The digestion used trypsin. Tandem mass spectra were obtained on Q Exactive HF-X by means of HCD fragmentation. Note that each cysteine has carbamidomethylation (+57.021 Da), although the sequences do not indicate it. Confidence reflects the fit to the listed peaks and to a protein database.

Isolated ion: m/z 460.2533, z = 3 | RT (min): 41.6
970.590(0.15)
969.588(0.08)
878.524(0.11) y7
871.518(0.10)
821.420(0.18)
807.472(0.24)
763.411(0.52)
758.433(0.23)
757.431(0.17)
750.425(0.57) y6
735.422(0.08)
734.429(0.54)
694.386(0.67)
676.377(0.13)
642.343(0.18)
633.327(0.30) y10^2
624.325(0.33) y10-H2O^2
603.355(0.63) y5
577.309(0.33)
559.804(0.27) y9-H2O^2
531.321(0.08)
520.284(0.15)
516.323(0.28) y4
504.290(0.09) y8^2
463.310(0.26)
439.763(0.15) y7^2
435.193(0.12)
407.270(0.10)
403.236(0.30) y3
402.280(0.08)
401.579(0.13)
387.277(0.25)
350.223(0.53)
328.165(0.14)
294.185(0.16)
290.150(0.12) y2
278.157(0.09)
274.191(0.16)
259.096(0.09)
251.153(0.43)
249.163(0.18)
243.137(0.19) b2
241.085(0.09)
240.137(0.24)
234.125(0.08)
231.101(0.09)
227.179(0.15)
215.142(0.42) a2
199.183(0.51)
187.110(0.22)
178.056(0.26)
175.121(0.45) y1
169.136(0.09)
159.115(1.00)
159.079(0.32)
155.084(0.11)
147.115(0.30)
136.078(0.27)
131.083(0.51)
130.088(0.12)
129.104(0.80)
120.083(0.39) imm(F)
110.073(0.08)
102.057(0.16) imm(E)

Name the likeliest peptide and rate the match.
IEEEKFSIIDR, 99%
Apparently also in the isolation window: ILYEAAIK [z=2] - 147.115 is y1 | 227.179 is b2 | 402.280 is y4 | 531.321 is y5 | 694.386 is y6 | 807.472 is y7